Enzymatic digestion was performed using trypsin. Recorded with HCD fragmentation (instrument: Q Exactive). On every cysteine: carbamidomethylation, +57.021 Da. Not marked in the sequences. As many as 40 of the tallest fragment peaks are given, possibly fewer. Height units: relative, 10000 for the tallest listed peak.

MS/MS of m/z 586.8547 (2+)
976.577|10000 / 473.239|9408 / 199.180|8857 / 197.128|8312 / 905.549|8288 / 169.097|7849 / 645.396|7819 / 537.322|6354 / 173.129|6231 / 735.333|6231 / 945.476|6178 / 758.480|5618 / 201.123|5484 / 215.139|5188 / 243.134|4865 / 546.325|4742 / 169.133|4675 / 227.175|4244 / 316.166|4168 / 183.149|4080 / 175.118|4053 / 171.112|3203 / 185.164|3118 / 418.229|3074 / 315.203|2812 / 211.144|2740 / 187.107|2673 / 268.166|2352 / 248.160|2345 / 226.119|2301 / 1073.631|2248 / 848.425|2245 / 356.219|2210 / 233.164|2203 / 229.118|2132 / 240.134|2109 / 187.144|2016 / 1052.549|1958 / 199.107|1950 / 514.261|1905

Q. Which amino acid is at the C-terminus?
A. Lysine, written K.

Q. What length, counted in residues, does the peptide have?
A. Residue count: 11.

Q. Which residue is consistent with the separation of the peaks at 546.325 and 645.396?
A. The gap equals 99.071 and corresponds to valine (V), which has a residue mass of 99.068.

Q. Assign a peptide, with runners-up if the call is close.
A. VPAFIVGQITK (high, 99%)

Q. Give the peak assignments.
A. 169.133 a2 | 197.128 b2 | 248.160 y2 | 268.166 b3 | 316.166 internal-PAF | 537.322 y10++ | 546.325 y5 | 645.396 y6 | 758.480 y7 | 905.549 y8 | 976.577 y9 | 1073.631 y10

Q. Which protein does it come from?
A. DNA repair protein RadA (radA, O66827), residues 202 to 212.

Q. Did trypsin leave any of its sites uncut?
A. No.

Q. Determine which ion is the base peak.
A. m/z 976.577 is due to y9, that is, the last 9 residues (AFIVGQITK), charge 1+.

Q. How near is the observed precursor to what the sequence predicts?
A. Compared with the calculated m/z (586.8555), the error amounts to -1.4 ppm.